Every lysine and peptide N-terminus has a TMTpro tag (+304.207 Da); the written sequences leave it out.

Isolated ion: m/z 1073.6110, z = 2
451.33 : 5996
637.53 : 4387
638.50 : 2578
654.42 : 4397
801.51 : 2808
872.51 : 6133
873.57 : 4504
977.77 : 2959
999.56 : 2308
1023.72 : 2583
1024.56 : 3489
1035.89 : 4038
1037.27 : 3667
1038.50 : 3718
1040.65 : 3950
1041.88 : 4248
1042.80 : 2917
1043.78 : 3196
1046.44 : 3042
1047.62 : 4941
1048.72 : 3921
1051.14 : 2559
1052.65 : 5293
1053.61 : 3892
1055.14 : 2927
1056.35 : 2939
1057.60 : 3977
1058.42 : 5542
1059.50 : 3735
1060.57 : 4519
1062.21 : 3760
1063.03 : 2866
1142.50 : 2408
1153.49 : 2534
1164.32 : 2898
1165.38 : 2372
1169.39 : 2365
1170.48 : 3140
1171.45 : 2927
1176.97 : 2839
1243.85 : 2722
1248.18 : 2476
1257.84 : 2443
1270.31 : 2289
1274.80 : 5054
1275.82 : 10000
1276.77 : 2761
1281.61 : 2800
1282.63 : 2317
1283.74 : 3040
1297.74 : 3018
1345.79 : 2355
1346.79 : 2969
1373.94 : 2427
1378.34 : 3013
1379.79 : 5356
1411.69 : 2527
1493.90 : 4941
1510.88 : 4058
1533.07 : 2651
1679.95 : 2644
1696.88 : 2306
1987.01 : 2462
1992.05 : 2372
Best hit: YADFAPSLLQVWK
Estimated confidence: 99%
Modifications: only the fixed ones
Mass error: -2.1 ppm
Cleavages seen: 6 of 12
Protein: Regulator of nonsense transcripts 2 (UPF2, Q9HAU5)
Residues: 233-245
Protein's organism: Homo sapiens
Neutral mass: 2145.207 Da
Stretches of unproven order: Y1-D3, P6-L8, L9-V11
Peak annotations:
m/z 451.33: y1
m/z 637.53: y2
m/z 654.42: b3
m/z 801.51: b4
m/z 872.51: b5
m/z 977.77: y5
m/z 1257.84: y8-NH3
m/z 1274.80: y8
m/z 1345.79: y9

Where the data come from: The specimen is from Homo sapiens. The sample: strain: HEK293T; material: cultured cells; extract: AHA-labelled newly synthesized proteins, streptavidin enrichment. Proteolysis: trypsin. Tandem mass spectra were obtained on Orbitrap Fusion Lumos by means of CID fragmentation. MS2 resolution: low (0.5 m/z tolerance).